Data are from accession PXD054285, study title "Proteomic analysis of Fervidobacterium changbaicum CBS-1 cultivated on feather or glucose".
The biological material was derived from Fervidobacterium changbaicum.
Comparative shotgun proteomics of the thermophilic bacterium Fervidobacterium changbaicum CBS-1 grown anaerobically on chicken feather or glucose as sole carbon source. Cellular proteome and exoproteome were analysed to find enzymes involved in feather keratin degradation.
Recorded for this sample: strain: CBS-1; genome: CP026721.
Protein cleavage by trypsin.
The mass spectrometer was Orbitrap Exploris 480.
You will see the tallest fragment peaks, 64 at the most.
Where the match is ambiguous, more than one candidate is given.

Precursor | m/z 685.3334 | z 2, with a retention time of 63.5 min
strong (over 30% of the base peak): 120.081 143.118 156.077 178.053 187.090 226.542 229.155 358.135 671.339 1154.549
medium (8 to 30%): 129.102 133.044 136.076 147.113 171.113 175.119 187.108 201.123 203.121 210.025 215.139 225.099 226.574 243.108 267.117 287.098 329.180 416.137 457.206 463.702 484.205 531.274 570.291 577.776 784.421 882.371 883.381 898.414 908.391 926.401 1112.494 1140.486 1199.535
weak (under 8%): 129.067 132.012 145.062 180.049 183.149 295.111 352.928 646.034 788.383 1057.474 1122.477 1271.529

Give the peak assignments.
a2 (143.12) | y1 (156.08) | b2 (171.11) | y2-H2O (225.10) | y2 (243.11) | DGN internal (287.10) | y3 (358.14) | b5 (457.21) | y5 (570.29) | y6 (671.34) | y7 (784.42) | y11 (1199.54)

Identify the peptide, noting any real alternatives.
GLDGNEITLVDSH (near certain)